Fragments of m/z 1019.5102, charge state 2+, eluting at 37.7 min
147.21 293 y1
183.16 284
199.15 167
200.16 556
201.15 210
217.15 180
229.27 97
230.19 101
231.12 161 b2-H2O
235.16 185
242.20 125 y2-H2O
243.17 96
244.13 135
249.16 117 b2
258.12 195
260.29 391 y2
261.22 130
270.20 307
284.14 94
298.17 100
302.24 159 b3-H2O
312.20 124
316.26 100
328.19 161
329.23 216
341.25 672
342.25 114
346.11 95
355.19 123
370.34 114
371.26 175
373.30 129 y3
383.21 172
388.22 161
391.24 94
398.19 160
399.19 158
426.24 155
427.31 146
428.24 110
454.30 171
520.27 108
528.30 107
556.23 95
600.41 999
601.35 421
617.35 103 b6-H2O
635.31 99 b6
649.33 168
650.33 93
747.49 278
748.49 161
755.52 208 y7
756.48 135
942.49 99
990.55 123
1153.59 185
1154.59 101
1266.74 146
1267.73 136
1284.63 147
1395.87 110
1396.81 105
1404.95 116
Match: FTAEGEPHLDGEPGDLILK
Estimated probability: 0.98
Runners-up: none close
Formula: C91H140N22O31 | Monoisotopic mass: 2037.0055 Da | Precursor error: +0.2 ppm | Intensity explained: 15% | Backbone bonds with an ion: 6 of 18 | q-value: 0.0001 | Observed mass: 2037.006 Da | Order taken from the database: F1-T2, A3-E6, P7-E12, P13-L16

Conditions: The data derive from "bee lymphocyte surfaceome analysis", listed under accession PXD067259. Taxon: Apis mellifera. The study maps the cell surface proteome (surfaceome) of honey bee hemocytes to catalogue proteins that mediate immune cell interactions. Hemocytes were shaved with trypsin to release surface peptides, which were analysed by shotgun proteomics alongside transcriptomics. Recorded for this sample: material: hemocytes; extract: cell-surface tryptic shaving peptides. The protease used was trypsin. The peptide ions were fragmented by HCD; the mass spectrometer was Orbitrap Exploris 240. Fragments were measured at unit resolution, so match them within 0.5 m/z.